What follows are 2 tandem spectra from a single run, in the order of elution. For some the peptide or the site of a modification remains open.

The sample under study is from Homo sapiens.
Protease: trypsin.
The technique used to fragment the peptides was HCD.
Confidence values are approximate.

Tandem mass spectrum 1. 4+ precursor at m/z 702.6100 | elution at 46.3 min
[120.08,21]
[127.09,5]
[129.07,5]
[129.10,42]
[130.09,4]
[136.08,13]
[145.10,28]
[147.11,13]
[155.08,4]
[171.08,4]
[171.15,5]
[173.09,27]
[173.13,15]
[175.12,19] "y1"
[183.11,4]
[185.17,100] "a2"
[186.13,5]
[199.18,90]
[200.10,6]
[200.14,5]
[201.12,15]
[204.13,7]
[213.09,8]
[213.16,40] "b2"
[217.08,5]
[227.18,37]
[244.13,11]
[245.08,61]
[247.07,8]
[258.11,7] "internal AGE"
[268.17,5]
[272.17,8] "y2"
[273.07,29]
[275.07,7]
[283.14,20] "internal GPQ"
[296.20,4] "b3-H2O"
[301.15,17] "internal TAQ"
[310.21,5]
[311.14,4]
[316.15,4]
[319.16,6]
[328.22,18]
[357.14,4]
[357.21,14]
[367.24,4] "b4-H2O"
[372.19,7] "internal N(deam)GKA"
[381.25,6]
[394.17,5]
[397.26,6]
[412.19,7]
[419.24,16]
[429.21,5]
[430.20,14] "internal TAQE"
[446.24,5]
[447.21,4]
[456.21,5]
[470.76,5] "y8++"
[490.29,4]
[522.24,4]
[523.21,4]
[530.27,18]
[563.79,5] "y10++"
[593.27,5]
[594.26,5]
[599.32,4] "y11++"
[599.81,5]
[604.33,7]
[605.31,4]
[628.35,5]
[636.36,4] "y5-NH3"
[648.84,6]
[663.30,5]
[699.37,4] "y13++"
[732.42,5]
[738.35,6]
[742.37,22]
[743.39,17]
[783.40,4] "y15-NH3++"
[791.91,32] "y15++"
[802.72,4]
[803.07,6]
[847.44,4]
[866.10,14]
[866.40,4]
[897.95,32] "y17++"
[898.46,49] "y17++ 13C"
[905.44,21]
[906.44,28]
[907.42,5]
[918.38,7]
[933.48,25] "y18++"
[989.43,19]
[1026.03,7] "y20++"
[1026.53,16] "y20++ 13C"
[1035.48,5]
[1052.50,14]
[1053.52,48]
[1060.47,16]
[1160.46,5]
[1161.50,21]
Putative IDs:
#1 IVTAQEN(deam)GKAPDGQTVAGEVMGPQRPR	75%
#2 IVTAQ(deam)ENGKAPDGQTVAGEVMGPQRPR	10%
Same sequence; the site is what is uncertain.
Protein's organism: Homo sapiens
Neutral mass: 2806.411 Da

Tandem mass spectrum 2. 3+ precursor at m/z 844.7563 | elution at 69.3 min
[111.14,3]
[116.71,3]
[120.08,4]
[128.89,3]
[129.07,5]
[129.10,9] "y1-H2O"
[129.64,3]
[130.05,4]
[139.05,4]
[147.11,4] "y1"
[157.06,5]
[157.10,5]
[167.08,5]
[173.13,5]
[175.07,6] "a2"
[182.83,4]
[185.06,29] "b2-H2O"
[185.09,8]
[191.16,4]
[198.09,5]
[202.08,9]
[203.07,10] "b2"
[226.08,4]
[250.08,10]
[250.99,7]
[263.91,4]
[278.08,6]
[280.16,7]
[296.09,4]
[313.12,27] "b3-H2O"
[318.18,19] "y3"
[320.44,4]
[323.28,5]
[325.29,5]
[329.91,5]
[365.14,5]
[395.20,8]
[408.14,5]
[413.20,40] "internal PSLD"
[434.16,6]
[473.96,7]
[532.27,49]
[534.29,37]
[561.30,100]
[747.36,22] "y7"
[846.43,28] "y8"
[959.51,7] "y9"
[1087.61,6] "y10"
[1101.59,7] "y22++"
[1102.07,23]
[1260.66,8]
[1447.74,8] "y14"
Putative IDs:
#1 DSQPSLDLASATSGDKIVTAQENGK	90%
Chemical formula: C104H174N30O43
Calculated monoisotopic mass: 2531.2351 Da
Error: +4.7 ppm
Bonds covered: 9 of 24
Protein's organism: Homo sapiens
Neutral mass: 2531.247 Da